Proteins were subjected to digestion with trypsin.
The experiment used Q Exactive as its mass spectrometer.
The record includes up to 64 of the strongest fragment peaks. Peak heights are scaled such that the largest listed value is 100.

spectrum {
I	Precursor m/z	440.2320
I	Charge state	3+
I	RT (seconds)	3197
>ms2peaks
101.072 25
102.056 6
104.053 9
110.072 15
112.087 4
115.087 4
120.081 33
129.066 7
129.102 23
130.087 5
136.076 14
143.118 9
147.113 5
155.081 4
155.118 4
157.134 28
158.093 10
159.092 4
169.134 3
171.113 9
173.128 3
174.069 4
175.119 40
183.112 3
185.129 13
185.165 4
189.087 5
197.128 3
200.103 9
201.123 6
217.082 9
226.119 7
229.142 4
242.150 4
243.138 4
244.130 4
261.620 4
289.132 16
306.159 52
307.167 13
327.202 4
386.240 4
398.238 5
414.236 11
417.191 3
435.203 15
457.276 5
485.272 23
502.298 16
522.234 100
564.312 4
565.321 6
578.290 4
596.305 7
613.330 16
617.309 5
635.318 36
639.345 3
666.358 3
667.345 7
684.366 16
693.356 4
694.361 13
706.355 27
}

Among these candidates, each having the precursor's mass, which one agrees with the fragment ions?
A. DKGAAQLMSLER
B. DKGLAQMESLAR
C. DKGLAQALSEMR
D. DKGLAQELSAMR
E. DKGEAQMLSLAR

C, peptide DKGLAQALSEMR.

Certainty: fairly confident
Peak assignments: 101.07 Imm-Q | 102.06 Imm-E | 104.05 Imm-M | 112.09 Imm-R-NH3 | 143.12 internal-GL-CO | 157.13 internal-LA-CO | 158.09 y1-NH3 | 171.11 internal-GL | 173.13 internal-LS-CO | 175.12 y1 | 183.11 internal-LS-H2O | 185.13 internal-LA | 189.09 internal-SE-CO | 200.10 internal-AQ | 201.12 internal-LS | 217.08 internal-SE | 226.12 b2-H2O | 242.15 internal-GLA | 243.14 b5²⁺ | 244.13 b2 | 261.62 y4²⁺ | 289.13 y2-NH3 | 306.16 y2 | 307.17 b6²⁺ | 386.24 a4 | 414.24 b4 | 417.19 y3-H2O | 435.20 y3 | 457.28 a5 | 485.27 b5 | 522.23 y4 | 596.31 b6-NH3 | 613.33 b6 | 617.31 y5-H2O | 635.32 y5 | 666.36 b7-H2O | 667.35 b7-NH3 | 684.37 b7 | 706.36 y6